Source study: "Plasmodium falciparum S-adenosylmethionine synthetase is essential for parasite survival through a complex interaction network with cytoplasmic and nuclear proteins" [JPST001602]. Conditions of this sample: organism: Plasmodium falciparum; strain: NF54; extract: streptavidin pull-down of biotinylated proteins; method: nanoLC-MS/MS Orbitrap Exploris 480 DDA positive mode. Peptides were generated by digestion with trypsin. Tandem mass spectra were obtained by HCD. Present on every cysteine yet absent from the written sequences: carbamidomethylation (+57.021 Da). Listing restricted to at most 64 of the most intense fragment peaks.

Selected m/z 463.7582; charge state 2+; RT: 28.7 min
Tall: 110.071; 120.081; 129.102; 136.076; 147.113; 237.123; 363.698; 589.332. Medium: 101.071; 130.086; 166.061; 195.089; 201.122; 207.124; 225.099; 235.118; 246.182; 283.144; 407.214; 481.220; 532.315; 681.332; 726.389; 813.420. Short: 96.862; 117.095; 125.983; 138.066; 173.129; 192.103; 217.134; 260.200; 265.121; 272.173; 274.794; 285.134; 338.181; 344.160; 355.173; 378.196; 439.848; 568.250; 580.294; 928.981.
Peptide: LSHGSAQVK
Reliability: 0.99
Molecular formula: C39H67N13O13 | Calculated mass: 925.4981 Da | Share of listed intensity explained: 60% | Cleavages seen: 6 of 8 | Neutral mass: 925.502 Da | Stretches of unproven order: S5-Q7
Fragment ions:
110.071	immonium H
363.698	y7^2+
129.102	y1-H2O
147.113	y1
589.332	y6
130.086	y1-NH3
407.214	y8^2+
225.099	int(SH)
246.182	y2
101.071	immonium Q
681.332	b7
813.420	y8
195.089	int(HG)
726.389	y7
201.122	b2
532.315	y5
173.129	a2
338.181	b3